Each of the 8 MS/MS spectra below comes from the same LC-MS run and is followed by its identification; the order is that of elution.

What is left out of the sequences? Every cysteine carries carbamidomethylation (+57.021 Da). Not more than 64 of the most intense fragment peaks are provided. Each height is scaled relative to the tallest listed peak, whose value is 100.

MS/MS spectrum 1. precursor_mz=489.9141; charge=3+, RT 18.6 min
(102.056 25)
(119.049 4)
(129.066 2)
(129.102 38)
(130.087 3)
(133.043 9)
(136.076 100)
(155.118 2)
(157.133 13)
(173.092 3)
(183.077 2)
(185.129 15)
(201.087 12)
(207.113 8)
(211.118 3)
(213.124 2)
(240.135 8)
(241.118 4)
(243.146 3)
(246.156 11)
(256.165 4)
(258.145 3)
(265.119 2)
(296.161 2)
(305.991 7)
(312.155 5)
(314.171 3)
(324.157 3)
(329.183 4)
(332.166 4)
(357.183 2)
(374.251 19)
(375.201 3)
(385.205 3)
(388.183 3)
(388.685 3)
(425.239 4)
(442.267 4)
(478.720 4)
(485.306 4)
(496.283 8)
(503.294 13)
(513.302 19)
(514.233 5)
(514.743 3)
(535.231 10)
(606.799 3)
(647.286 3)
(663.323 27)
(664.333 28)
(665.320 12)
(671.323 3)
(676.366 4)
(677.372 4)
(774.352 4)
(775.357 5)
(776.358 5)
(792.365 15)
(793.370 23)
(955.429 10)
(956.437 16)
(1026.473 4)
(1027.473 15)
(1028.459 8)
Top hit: KEALAYECEARK
Probability correct: 0.99
Other possibilities: none
Ion assignments: [(136.076, "imm. Y"), (129.102, "y1-H2O"), (663.323, "y5"), (102.056, "imm. E"), (374.251, "y3"), (513.302, "b5"), (185.129, "int AL"), (792.365, "y6"), (157.133, "int AL-CO"), (503.294, "y4"), (201.087, "int EA"), (955.429, "y7"), (133.043, "imm. C(cam)"), (240.135, "b2-H2O"), (312.155, "b3-NH3"), (485.306, "a5"), (241.118, "b2-NH3"), (676.366, "b6"), (774.352, "y6-H2O"), (329.183, "b3"), (425.239, "b4-NH3"), (442.267, "b4"), (332.166, "y5(2+)"), (256.165, "int ALA"), (1026.473, "y8"), (173.092, "int EA-CO"), (385.205, "int EALA"), (314.171, "int EAL"), (258.145, "b2"), (130.087, "y1-NH3"), (243.146, "y4-H2O(2+)"), (296.161, "int EAL-H2O"), (213.124, "b4-NH3(2+)"), (183.077, "int EA-H2O")]

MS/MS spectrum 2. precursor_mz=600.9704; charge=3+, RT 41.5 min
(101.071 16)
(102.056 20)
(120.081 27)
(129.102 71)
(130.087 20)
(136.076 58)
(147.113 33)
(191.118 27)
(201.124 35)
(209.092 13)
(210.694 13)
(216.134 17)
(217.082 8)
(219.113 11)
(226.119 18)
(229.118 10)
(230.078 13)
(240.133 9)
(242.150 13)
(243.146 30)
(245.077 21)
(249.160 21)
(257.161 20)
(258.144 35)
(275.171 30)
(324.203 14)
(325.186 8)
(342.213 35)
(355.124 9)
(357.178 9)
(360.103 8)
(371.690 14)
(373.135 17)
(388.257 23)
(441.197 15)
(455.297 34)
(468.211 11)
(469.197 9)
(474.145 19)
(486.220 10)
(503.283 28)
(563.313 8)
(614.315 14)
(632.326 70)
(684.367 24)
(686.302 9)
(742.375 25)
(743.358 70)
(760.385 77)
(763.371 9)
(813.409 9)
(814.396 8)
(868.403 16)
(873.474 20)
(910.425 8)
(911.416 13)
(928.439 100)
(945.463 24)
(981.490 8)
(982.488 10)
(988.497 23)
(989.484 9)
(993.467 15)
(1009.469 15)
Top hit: NKVLNDEDIQEDIQK
Probability correct: 0.99
Other possibilities: none
Ion assignments: [(928.439, "b8"), (760.385, "y6"), (129.102, "y1-H2O"), (632.326, "y5"), (743.358, "y6-NH3"), (258.144, "y2-NH3"), (201.124, "int DI-CO"), (342.213, "b3"), (455.297, "b4"), (147.113, "y1"), (243.146, "b2"), (275.171, "y2"), (503.283, "y4"), (742.375, "y6-H2O"), (684.367, "b6"), (388.257, "y3"), (988.497, "y8"), (245.077, "int DE"), (130.087, "y1-NH3"), (873.474, "y7"), (257.161, "y2-H2O"), (102.056, "imm. E"), (474.145, "int NDED"), (226.119, "b2-NH3"), (373.135, "int QED"), (101.071, "imm. Q"), (371.690, "y6-H2O(2+)"), (324.203, "b3-H2O"), (614.315, "y5-H2O"), (242.150, "int IQ"), (230.078, "int ND"), (911.416, "b8-NH3"), (486.220, "int EDIQ"), (229.118, "int DI"), (813.409, "b7"), (355.124, "int QED-H2O"), (357.178, "int DIQ"), (217.082, "int DE-CO"), (360.103, "int DED"), (325.186, "b3-NH3"), (910.425, "b8-H2O")]

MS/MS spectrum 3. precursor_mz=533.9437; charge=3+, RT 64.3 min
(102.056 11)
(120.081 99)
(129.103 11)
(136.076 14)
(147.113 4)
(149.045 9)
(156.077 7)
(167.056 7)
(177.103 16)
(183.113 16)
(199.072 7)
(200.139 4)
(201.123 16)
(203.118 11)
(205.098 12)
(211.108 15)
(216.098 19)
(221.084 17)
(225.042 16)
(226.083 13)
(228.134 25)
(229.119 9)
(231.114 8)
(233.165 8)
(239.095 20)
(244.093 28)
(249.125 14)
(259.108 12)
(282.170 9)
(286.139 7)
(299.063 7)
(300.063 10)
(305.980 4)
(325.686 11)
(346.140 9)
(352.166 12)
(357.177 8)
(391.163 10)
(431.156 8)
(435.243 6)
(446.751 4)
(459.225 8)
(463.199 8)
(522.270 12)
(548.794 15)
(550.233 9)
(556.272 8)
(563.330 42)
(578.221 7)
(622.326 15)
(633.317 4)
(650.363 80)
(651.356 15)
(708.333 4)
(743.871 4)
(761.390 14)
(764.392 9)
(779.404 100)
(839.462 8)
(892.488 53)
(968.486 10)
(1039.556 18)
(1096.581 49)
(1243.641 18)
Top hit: INEFGFIESPYRK
Probability correct: 0.99
Other possibilities: none
Ion assignments: [(779.404, "y6"), (120.081, "imm. F"), (650.363, "y5"), (892.488, "y7"), (1096.581, "y9"), (563.330, "y4"), (244.093, "int NE"), (228.134, "b2"), (216.098, "int NE-CO"), (1243.641, "y10"), (1039.556, "y8"), (177.103, "int FG-CO"), (622.326, "y10(2+)"), (548.794, "y9(2+)"), (211.108, "b2-NH3"), (761.390, "y6-H2O"), (136.076, "imm. Y"), (226.083, "int NE-H2O"), (352.166, "int FGF"), (205.098, "int FG"), (129.103, "y1-H2O"), (102.056, "imm. E"), (325.686, "y5(2+)"), (391.163, "int NEF"), (282.170, "y4(2+)"), (357.177, "b3"), (446.751, "y7(2+)"), (708.333, "b6"), (743.871, "y12(2+)"), (200.139, "a2"), (147.113, "y1")]

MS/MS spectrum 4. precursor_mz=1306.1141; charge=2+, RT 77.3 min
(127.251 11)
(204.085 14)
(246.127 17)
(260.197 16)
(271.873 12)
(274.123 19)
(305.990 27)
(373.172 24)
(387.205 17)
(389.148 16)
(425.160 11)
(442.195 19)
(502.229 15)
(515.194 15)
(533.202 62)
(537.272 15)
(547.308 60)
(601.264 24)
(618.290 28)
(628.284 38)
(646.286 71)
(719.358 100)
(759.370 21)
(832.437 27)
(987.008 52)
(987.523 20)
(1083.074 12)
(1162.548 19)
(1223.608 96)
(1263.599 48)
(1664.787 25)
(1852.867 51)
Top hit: IGSDCIIGMNSSITNSEIGDGTEIK
Probability correct: 0.90
Other possibilities: none
Ion assignments: [(719.358, "y7"), (646.286, "b6"), (533.202, "b5"), (547.308, "y5"), (1852.867, "y18"), (1263.599, "y12"), (628.284, "b6-H2O"), (618.290, "a6"), (832.437, "y8"), (1664.787, "y16"), (373.172, "b4"), (759.370, "b7"), (1162.548, "y11"), (274.123, "int CI"), (387.205, "int CII"), (246.127, "int CI-CO"), (260.197, "y2"), (389.148, "int DCI"), (502.229, "int DCII"), (515.194, "b5-H2O")]

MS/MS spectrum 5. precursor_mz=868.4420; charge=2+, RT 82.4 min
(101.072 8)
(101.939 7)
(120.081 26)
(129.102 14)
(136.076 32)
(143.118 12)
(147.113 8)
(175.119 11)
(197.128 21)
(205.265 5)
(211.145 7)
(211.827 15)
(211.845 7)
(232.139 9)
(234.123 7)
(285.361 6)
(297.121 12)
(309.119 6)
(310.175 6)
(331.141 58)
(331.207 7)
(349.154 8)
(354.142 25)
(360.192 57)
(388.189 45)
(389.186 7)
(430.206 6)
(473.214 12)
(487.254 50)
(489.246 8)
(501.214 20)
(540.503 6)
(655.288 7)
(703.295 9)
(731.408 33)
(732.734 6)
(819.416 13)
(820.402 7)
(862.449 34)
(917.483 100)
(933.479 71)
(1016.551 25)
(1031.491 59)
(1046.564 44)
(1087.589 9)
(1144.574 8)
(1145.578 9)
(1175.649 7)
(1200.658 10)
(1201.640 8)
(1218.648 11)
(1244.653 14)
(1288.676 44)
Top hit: NFSVSNAVPFAIEANR
Probability correct: 0.99
Other possibilities: none
Ion assignments: [(917.483, "y8"), (331.141, "b3-H2O"), (1288.676, "y12"), (120.081, "imm. F"), (1016.551, "y9"), (175.119, "y1"), (1087.589, "y10"), (703.295, "b7-NH3"), (349.154, "b3"), (1201.640, "y11"), (489.246, "y4"), (234.123, "a2"), (430.206, "b4-H2O")]

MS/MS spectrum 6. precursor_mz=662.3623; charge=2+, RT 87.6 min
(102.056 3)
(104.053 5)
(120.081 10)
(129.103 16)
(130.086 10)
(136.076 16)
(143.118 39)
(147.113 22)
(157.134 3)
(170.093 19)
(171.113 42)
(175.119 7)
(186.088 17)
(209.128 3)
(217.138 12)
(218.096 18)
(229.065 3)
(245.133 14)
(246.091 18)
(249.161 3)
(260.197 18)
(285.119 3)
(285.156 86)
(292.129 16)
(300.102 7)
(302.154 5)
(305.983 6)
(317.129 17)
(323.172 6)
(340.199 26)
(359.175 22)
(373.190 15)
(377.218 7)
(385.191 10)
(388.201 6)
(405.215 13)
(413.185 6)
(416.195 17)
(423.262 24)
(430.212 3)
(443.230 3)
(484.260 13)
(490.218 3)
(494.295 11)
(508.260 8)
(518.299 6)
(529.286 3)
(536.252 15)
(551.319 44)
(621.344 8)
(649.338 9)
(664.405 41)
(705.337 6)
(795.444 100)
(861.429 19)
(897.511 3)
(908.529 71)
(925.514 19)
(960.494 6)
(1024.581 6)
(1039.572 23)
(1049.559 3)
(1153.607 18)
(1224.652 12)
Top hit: VANMIMLGAYLK
Probability correct: 0.99
Other possibilities: none
Ion assignments: [(795.444, "y7"), (285.156, "b3"), (908.529, "y8"), (551.319, "y5"), (171.113, "b2"), (664.405, "y6"), (143.118, "a2"), (423.262, "y3"), (1039.572, "y9"), (359.175, "int NMI"), (147.113, "y1"), (246.091, "int NM"), (260.197, "y2"), (1153.607, "y10"), (218.096, "int NM-CO"), (317.129, "int ANM"), (416.195, "b4"), (186.088, "int AN"), (129.103, "y1-H2O"), (136.076, "imm. Y"), (292.129, "int GAY"), (373.190, "int MLGA"), (245.133, "int MI"), (405.215, "int LGAY"), (1224.652, "y11"), (217.138, "int MI-CO"), (494.295, "y4"), (130.086, "y1-NH3"), (388.201, "a4"), (302.154, "int MLG"), (104.053, "imm. M"), (490.218, "int NMIM"), (430.212, "int ANMI"), (529.286, "b5")]

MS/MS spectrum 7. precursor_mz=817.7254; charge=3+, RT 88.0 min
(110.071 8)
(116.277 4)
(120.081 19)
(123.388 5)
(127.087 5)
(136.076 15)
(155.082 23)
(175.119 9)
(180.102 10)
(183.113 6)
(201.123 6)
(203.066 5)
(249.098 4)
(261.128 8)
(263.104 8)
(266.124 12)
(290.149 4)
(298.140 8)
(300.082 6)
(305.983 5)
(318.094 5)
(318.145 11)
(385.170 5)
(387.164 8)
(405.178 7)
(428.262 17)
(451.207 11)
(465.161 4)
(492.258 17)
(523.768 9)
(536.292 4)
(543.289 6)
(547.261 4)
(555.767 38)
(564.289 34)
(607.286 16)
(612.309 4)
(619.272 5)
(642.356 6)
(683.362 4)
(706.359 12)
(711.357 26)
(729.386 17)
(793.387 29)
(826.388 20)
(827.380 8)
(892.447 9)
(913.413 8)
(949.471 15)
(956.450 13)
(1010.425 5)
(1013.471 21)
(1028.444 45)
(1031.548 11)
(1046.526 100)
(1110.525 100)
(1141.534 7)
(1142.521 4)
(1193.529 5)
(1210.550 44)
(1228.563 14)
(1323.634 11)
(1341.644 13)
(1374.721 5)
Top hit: HQANLFDSDLSLPGYSVDAM[Oxidation]VR
Probability correct: 0.99
Other possibilities: none
Ion assignments: [(1046.526, "y10-CH4SO"), (1110.525, "y10"), (1028.444, "b9"), (1210.550, "b11-H2O"), (555.767, "y10(2+)"), (564.289, "b5"), (793.387, "y7"), (711.357, "b6"), (155.082, "int PG"), (1013.471, "y9"), (826.388, "b7"), (120.081, "imm. F"), (729.386, "y7-CH4SO"), (492.258, "y4"), (428.262, "y4-CH4SO"), (607.286, "y5"), (949.471, "y9-CH4SO"), (136.076, "imm. Y"), (1228.563, "b11"), (1341.644, "b12"), (956.450, "y8"), (706.359, "y6"), (266.124, "b2"), (451.207, "b4"), (318.145, "int PGY"), (1323.634, "b12-H2O"), (523.768, "y10-CH4SO(2+)"), (175.119, "y1"), (892.447, "y8-CH4SO"), (110.071, "imm. H"), (913.413, "b8"), (263.104, "int FD"), (1141.534, "b10"), (405.178, "b7-NH3(2+)"), (183.113, "int LS-H2O"), (201.123, "int LS"), (543.289, "y5-CH4SO"), (642.356, "y6-CH4SO"), (300.082, "int DSD-H2O"), (318.094, "int DSD"), (127.087, "int PG-CO"), (203.066, "int DS"), (1010.425, "b9-H2O"), (619.272, "int PGYSVD"), (536.292, "a5"), (249.098, "b2-NH3"), (547.261, "b5-NH3"), (612.309, "y11(2+)"), (683.362, "a6"), (465.161, "int FDSD")]

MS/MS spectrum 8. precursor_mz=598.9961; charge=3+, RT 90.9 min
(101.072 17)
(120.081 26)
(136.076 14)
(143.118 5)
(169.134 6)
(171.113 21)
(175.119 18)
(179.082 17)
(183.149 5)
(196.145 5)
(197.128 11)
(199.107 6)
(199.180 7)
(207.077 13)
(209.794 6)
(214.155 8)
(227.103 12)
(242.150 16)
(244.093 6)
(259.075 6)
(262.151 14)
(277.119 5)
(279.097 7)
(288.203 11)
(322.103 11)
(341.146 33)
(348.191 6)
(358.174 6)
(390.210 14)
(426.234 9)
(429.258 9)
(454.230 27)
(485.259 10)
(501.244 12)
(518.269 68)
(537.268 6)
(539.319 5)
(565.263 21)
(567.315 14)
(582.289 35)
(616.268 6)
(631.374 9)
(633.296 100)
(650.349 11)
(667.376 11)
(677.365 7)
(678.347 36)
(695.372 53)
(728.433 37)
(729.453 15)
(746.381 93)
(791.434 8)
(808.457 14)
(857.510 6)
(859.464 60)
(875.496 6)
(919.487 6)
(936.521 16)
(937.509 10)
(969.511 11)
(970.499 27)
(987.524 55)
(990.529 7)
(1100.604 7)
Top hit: IGAPENLIQILDQQSR
Probability correct: 0.99
Other possibilities: none
Ion assignments: [(633.296, "y5"), (746.381, "y6"), (518.269, "y4"), (859.464, "y7"), (987.524, "y8"), (695.372, "b7"), (678.347, "b7-NH3"), (582.289, "b6"), (341.146, "int PEN"), (970.499, "y8-NH3"), (454.230, "int PENL"), (171.113, "b2"), (565.263, "b6-NH3"), (175.119, "y1"), (101.072, "imm. Q"), (936.521, "b9"), (242.150, "b3"), (808.457, "b8"), (262.151, "y2"), (390.210, "y3"), (567.315, "int PENLI"), (227.103, "int PE"), (501.244, "y4-NH3"), (969.511, "y8-H2O"), (667.376, "a7"), (485.259, "y8-H2O(2+)"), (791.434, "b8-NH3"), (214.155, "a3"), (1100.604, "y9"), (677.365, "b7-H2O"), (919.487, "b9-NH3"), (244.093, "int EN"), (199.107, "int PE-CO"), (616.268, "y5-NH3"), (143.118, "a2")]

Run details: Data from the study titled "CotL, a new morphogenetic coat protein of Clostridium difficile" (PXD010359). This one is from Clostridioides difficile 630. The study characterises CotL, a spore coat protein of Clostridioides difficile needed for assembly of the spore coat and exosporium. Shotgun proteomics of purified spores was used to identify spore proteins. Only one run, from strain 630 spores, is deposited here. Recorded for this sample: strain: 630; material: spores; extract: total spore proteins, urea 8 M. The protein sample was treated with trypsin for digestion. Instrument: Q Exactive HF; fragmentation: HCD.